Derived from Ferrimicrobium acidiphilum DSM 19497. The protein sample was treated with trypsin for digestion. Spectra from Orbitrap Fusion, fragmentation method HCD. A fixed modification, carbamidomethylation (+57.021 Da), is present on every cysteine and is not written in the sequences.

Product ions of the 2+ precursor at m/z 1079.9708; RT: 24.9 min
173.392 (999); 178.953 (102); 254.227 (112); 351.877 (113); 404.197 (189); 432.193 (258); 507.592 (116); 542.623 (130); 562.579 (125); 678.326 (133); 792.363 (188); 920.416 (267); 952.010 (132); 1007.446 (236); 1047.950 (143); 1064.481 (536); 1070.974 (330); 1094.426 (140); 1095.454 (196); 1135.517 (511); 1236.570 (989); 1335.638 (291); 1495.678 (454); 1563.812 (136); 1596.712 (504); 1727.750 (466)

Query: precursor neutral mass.
2157.927 Da, from (m/z − 1.00728) × 2.

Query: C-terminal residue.
Lysine (K).

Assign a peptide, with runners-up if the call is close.
M[Oxidation]AGGVMTCVTAGSGANACGSGVK, 0.99

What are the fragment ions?
404.197 [a5] | 432.193 [b5] | 678.326 [y7] | 792.363 [y8] | 920.416 [y10] | 1007.446 [y11] | 1064.481 [y12] | 1070.974 [precursor-H2O^2] | 1095.454 [b11] | 1135.517 [y13] | 1236.570 [y14] | 1335.638 [y15] | 1495.678 [y16] | 1596.712 [y17] | 1727.750 [y18]